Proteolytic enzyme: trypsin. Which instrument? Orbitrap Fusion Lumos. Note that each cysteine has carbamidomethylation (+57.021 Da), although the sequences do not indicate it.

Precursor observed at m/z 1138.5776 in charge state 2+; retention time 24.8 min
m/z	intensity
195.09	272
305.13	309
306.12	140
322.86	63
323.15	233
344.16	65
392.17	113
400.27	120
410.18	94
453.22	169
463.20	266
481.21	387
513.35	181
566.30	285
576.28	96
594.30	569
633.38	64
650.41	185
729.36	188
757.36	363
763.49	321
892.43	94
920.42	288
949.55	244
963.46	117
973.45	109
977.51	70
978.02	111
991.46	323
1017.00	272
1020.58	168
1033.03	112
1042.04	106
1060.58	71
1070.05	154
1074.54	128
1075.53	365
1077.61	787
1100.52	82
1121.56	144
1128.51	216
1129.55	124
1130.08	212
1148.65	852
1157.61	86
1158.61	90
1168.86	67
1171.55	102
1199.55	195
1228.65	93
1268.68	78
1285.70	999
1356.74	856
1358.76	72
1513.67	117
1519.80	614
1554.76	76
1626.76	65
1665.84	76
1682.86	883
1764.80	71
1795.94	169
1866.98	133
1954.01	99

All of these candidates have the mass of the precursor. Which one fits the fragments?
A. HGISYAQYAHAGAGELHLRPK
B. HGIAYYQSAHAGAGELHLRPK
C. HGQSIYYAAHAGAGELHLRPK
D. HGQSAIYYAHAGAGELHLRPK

Which one? D, HGQSAIYYAHAGAGELHLRPK.

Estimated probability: 0.99
Fragment annotation: 1285.70 y12, 1682.86 y15, 1356.74 y13, 1148.65 y11, 1077.61 y10, 1519.80 y14, 594.30 b6, 481.21 b5, 757.36 b7, 991.46 b9, 763.49 y6, 305.13 b3-H2O, 920.42 b8, 566.30 a6, 1017.00 b19²⁺, 195.09 b2, 463.20 b5-H2O, 949.55 y8, 323.15 b3, 1128.51 b10, 1130.08 p-NH3²⁺, 1199.55 b11, 729.36 a7, 650.41 y5, 513.35 y4, 1795.94 y16, 453.22 a5, 1020.58 y9, 1070.05 y20²⁺, 306.12 b3-NH3, 1866.98 y17, 400.27 y3, 1513.67 b15, 963.46 a9, 392.17 b4-H2O, 1033.03 y19-NH3²⁺, 978.02 y18²⁺+i, 973.45 b9-H2O, 1171.55 a11, 1954.01 y18, 576.28 b6-H2O, 892.43 a8, 410.18 b4, 1100.52 a10, 1268.68 y12-NH3, 1665.84 y15-NH3, 1060.58 y10-NH3, 977.51 y18²⁺, 344.16 int(GQSA), 1626.76 b16, 633.38 y5-NH3